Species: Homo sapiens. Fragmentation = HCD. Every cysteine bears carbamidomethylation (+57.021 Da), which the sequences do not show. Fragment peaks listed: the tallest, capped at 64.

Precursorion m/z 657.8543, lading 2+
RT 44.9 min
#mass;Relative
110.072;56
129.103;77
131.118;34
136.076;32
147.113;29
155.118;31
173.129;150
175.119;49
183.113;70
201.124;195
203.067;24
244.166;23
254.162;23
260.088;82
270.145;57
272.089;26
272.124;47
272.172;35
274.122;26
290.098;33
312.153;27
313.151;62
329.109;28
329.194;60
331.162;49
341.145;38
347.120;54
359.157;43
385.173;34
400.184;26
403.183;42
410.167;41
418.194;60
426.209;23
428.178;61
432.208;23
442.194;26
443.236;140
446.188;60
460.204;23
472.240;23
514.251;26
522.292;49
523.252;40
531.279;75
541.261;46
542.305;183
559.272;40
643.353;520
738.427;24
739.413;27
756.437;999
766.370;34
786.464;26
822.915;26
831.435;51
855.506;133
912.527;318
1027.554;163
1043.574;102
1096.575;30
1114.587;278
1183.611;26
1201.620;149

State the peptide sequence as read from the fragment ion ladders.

Given a precursor m/z of 657.8543 and a charge of 2+, the neutral mass equals 1313.694 Da.

For the y series, read from the C-terminus and start from water plus a proton (19.018):
y1 175.119: +156.101 = R
y2 272.172: +97.053 = P
y3 329.194: +57.022 = G
y4 443.236: +114.042 = N
y5 542.305: +99.069 = V
y6 643.353: +101.048 = T
y7 756.437: +113.084 = L/I
y8 855.506: +99.069 = V
y9 912.527: +57.021 = G
y10 1027.554: +115.027 = D
y11 1114.587: +87.033 = S
y12 1201.620: +87.033 = S
Final y -> MH+: 113.08 = L/I

Reading from the N-terminal end, the b series starts at a proton (1.007):
b2 201.124: +200.117 = a gap that fits L/I + S, or T + V (order open)
b4 403.183: +202.059 = a gap that fits A + M, or D + S (order open)
b5 460.204: +57.021 = G
b6 559.272: +99.068 = V

With a calculated mass of 1313.694 Da, LSSDGVLTVNGPR is the matched peptide. Note that the steps do not separate L from I.

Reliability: 99%
Annotated peaks: 756.44 [y7], 643.35 [y6], 912.53 [y9], 1114.59 [y11], 201.12 [b2], 542.31 [y5], 1027.55 [y10], 173.13 [a2], 1201.62 [y12], 443.24 [y4], 855.51 [y8], 260.09 [internal-SDG], 531.28 [a6], 183.11 [b2-18], 329.19 [y3], 270.15 [b3-18], 347.12 [internal-SSDG], 175.12 [y1], 272.12 [internal-DGV], 541.26 [b6-18], 359.16 [internal-SDGV], 403.18 [b4], 559.27 [b6], 272.17 [y2], 385.17 [b4-18], 290.10 [internal-SSD], 1096.58 [y11-18], 739.41 [y7-17], 1183.61 [y12-18], 442.19 [b5-18], 272.09 [internal-SSD-18], 203.07 [internal-SD], 738.43 [y7-18], 432.21 [a5], 426.21 [y4-17], 254.16 [y2-18], 460.20 [b5]